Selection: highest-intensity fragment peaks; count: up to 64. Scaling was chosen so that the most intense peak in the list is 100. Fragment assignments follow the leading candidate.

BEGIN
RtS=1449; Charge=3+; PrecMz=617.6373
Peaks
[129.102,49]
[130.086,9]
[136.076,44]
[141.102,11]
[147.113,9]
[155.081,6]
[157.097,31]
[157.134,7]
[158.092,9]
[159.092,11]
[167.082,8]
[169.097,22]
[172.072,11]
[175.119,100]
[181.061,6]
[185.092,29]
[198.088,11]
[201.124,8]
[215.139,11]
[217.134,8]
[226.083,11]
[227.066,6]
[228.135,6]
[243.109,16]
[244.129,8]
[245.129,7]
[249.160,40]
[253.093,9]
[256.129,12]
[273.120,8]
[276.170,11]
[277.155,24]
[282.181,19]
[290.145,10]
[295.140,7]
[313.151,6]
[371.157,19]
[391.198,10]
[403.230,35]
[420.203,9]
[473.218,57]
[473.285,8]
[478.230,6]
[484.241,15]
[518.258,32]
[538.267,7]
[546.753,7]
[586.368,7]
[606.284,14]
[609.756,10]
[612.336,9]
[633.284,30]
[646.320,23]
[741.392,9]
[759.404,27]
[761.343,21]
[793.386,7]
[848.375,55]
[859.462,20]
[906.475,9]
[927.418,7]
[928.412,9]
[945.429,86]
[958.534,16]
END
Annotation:
mz,ion
141.10,int. PA-28
157.10,int. SP-28
158.09,y1-17
167.08,int. SP-18
169.10,int. PA
175.12,y1
185.09,int. SP
217.13,int. FP-28
244.13,int. KD
245.13,int. FP
256.13,int. SPA
273.12,y2-17
276.17,b2
282.18,int. PAL
290.15,y2
295.14,int. PSQ-18
313.15,int. PSQ
371.16,int. DSPA
391.20,b3
403.23,y3
473.22,y8^2
478.23,b4
518.26,y4
546.75,y9^2
633.28,y5
646.32,b6
741.39,b7-18
759.40,b7
761.34,y6
848.38,y7
906.48,b8
927.42,y8-18
945.43,y8
Candidate: FKDSPALFPSQDDLDR (very strong, 99%)
Mods: none | Precursor error: +2.9 ppm | Explained intensity: 64% | Backbone bonds with an ion: 13 of 15 | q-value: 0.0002 | Order not shown by the fragments: F1-K2, P5-A6

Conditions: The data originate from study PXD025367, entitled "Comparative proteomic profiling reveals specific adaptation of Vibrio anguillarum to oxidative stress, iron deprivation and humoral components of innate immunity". Organism: Vibrio anguillarum. Proteins were digested with trypsin. How were the spectra acquired? On Q Exactive, using HCD.